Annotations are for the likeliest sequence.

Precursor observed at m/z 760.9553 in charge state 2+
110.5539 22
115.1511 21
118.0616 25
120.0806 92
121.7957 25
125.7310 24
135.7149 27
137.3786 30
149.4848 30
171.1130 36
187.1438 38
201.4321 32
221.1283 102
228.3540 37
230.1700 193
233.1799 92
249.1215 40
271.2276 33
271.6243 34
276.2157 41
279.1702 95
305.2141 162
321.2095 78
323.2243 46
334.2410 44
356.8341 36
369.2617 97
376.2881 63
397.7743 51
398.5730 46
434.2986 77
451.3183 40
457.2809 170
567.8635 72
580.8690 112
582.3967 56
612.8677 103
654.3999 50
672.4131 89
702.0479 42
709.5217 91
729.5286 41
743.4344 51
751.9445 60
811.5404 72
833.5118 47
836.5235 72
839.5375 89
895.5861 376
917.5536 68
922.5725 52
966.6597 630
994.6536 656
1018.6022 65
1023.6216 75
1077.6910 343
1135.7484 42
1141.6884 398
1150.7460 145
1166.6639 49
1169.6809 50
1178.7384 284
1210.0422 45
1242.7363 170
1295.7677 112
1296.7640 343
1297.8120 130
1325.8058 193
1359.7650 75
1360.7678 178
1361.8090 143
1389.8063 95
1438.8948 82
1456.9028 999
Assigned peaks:
ion	m/z
F immonium	120.08
y(2)	279.17
whole tag	305.21
b(6)-H2O(2+)	612.87
a(1)	709.52
parent-H2O(2+)	751.94
b(3)	895.59
a(4)	966.66
b(4)	994.65
b(5)-CH4SO	1077.69
b(5)	1141.69
b(6)-CH4SO	1178.74
b(6)	1242.74
b(7)-CH4SO	1325.81
a(7)	1361.81
b(7)	1389.81
Peptide matches:
1) [TMTpro]-K[TMTpro]GTVM[Oxidation]TFL (95%)
Modified residues: a TMTpro tag on the N-terminus, a TMTpro tag on K1 and oxidation on M5
Chemical formula: C57[13C]14H119N11[15N]4O18S
Precursor mass error: +2.0 ppm
Bond coverage: 5 of 7
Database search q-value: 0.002
Source protein: D-dopachrome decarboxylase (Ddt, O35215)
Organism: Mus musculus
Observed mass: 1519.896 Da
Residues the ladder does not order: K1-T3

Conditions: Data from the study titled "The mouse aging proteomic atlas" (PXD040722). Organism(s): Mus musculus. The sample: strain: C57BL/6J; genotype: wild type; mixed in run: ages 6, 15, 24 and 30 months. The enzyme used for digestion was trypsin. The data come from Orbitrap Fusion Lumos.